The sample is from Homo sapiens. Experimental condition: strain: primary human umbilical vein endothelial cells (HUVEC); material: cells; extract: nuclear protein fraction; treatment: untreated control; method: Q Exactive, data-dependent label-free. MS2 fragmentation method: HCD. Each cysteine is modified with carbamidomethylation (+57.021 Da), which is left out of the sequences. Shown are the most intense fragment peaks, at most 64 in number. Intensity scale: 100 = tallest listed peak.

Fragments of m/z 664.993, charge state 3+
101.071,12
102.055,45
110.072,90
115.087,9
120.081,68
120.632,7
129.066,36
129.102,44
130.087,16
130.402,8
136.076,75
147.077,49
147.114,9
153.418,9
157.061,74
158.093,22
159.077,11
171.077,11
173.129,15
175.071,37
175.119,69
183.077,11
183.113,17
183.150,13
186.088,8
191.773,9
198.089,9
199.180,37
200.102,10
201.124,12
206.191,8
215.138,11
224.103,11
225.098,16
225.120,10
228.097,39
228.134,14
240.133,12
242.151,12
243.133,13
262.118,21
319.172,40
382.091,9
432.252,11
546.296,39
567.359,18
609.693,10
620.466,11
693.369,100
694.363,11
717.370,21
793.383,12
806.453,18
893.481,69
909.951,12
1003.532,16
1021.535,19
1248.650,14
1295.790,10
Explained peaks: 101.071: immonium Q, 110.072: immonium H, 120.081: immonium F, 147.077: a2, 157.061: b2-18, 158.093: y1-17, 159.077: int. SA, 173.129: int. SI-28, 175.071: b2, 175.119: y1, 183.113: int. SI-18, 201.124: int. SI, 225.098: int. SH, 228.097: b3-18, 228.134: int. NL, 242.151: int. LQ, 262.118: int. FN, 319.172: y3, 432.252: y4, 546.296: y5, 693.369: y6, 806.453: y7, 893.481: y8, 909.951: b18^2, 1003.532: y9-18, 1021.535: y9, 1248.650: y11
Proposed sequence: SSASTSSHNLQSIFNIGSR 99%
Modifications: none | Chemical formula: C82H133N27O31 | Matched intensity: 63% | Source protein: Matrin-3 (MATR3, P43243)